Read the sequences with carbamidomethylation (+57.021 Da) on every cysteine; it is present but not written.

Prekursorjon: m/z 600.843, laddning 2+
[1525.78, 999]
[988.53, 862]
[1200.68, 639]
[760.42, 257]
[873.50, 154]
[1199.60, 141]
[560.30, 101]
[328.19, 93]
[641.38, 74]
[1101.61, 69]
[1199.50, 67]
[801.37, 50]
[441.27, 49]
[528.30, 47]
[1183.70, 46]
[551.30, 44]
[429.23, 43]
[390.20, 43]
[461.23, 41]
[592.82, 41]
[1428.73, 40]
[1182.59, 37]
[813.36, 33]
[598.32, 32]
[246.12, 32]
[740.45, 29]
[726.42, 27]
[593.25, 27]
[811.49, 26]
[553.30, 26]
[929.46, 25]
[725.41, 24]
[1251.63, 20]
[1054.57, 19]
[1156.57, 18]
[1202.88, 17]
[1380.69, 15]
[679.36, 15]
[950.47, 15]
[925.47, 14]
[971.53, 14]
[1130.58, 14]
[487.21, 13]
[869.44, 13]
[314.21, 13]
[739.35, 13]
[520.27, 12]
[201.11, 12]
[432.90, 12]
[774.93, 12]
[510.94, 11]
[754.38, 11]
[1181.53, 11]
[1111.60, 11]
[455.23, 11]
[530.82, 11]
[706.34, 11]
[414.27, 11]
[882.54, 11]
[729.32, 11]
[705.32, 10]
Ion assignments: {"int. IK[Lactyl]": 314.21, "b3": 328.19, "y4": 390.20, "int. DIK[Lactyl]": 429.23, "b4": 441.27, "y5": 461.23, "int. DIK[Lactyl]V": 528.30, "y6": 560.30, "b5": 641.38, "b6": 740.45, "y7": 760.42, "b7": 811.49, "y8": 873.50, "b8": 882.54, "y9": 988.53, "b10": 1054.57, "y10": 1101.61, "prec": 1200.68}
Ranking: {"VIDIK[Lactyl]VAAGDK": "90%"}
Modifications: lactylation on K5; Monoisotopic mass: 1199.6762 Da; Explained intensity: 56%; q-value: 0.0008; Residues whose order the peaks leave open: G9-D10

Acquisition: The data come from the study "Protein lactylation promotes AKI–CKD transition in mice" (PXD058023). The sample comes from Mus musculus. Conditions of this sample: material: kidney. The proteins had been digested by trypsin. Instrument = timsTOF Pro. Note that fragments of known charge are reported as if singly charged.